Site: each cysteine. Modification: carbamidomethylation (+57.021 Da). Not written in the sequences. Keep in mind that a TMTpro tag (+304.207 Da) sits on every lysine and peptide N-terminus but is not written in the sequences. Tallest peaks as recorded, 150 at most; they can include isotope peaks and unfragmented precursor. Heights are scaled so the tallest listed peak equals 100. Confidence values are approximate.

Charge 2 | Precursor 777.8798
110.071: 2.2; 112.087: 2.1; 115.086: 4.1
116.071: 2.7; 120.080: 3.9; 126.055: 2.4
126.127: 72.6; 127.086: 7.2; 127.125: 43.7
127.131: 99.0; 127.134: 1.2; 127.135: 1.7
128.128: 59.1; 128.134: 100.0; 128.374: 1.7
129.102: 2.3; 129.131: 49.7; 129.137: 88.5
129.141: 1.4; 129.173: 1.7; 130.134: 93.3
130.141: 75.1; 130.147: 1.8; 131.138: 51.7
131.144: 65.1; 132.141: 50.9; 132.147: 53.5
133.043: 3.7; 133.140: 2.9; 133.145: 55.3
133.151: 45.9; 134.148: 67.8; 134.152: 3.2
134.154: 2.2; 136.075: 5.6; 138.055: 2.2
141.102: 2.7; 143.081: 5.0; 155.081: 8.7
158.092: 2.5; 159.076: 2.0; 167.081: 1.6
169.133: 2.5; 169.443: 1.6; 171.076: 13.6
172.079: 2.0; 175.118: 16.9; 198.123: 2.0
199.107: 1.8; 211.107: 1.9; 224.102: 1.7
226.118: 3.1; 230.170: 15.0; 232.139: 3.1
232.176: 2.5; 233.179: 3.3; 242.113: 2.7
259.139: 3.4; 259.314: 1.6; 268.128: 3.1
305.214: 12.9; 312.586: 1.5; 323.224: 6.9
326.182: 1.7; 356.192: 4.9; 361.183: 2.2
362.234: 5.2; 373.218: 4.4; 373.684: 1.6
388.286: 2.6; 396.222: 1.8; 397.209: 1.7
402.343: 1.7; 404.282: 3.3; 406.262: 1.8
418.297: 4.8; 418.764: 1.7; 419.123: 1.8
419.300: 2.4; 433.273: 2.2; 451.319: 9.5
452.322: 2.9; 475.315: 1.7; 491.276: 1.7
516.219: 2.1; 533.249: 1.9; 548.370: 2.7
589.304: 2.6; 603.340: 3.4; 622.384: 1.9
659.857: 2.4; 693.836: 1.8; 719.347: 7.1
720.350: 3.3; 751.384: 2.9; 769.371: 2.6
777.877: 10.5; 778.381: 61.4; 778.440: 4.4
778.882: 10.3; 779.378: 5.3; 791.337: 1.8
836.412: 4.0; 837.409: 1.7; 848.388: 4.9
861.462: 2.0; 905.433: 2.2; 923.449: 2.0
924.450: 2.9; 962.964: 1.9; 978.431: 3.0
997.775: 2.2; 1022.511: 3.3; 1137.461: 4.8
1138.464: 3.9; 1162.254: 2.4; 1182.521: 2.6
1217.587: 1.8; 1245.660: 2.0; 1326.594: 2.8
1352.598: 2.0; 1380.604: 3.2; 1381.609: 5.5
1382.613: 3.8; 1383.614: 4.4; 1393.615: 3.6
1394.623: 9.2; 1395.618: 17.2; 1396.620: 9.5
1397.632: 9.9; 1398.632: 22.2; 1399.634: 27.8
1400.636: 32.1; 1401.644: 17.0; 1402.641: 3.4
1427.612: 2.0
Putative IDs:
1. LCEESVCPTR	99%
Modifications: only the fixed ones
Theoretical neutral mass: 1553.7503 Da
Error: -3.3 ppm
Share of listed intensity explained: 72%
Source protein: Collagen alpha-1(XXI) chain (COL21A1, Q96P44)
Protein's organism: Homo sapiens
Peaks accounted for: 175.118 is y1, 373.218 is y3, 533.249 is y4, 719.347 is y6, 848.388 is y7, 1137.461 is y9, 418.297 is b1, 836.412 is b4, 923.449 is b5, 1022.511 is b6, 158.092 is y1-NH3, 259.139 is y2-NH3, 356.192 is y3-NH3, 516.219 is y4-NH3, 905.433 is b5-H2O, 769.371 is p-NH3++, 777.877 is p++, 112.087 is immonium R-NH3, 133.043 is immonium C(cam), 305.214 is cleaved tag, 126.127 is reporter, 127.125 is reporter, 127.131 is reporter, 127.134 is reporter, 127.135 is reporter, 128.128 is reporter, 128.134 is reporter, 129.131 is reporter, 129.137 is reporter, 129.141 is reporter, 130.134 is reporter, 130.141 is reporter, 130.147 is reporter, 131.138 is reporter, 131.144 is reporter, 132.141 is reporter, 132.147 is reporter, 133.140 is reporter, 133.145 is reporter, 133.151 is reporter, 134.148 is reporter, 134.152 is reporter, 134.154 is reporter, 419.300 is b1 M+1, 720.350 is y6 M+1, 837.409 is b4 M+1, 1138.464 is y9 M+1

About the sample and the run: This one is from Homo sapiens. The proteins underwent trypsin digestion. Data were collected with HCD fragmentation on Orbitrap Exploris 480.